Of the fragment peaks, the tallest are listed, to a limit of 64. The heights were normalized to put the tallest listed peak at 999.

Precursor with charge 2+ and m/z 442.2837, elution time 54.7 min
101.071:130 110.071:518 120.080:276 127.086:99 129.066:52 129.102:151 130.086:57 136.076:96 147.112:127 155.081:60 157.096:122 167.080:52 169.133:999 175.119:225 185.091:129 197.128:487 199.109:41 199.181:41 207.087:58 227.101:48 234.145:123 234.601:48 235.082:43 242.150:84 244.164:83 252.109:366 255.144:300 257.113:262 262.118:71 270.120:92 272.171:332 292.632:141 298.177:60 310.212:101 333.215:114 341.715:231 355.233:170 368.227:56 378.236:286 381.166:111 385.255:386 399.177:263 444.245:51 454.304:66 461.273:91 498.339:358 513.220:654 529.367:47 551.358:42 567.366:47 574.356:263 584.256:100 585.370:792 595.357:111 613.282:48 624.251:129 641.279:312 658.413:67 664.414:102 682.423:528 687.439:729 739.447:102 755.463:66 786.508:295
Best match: PVILQVSK
Est. probability: 0.99
Precursor error: -1.1 ppm
Cleavages seen: 7 of 7
Residues the ladder does not order: none
Peak annotations: {"immonium Q": 101.071, "y1-H2O": 129.102, "y1-NH3": 130.086, "y1": 147.112, "a2": 169.133, "b2": 197.128, "y2": 234.145, "b3": 310.212, "y3": 333.215, "internal-ILQ": 355.233, "y4-NH3": 444.245, "internal-VILQ": 454.304, "y4": 461.273, "b5": 551.358, "y5": 574.356, "y6": 687.439, "y7": 786.508}

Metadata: enzyme=trypsin. Instrument: Orbitrap Exploris 480 (fragmentation by HCD).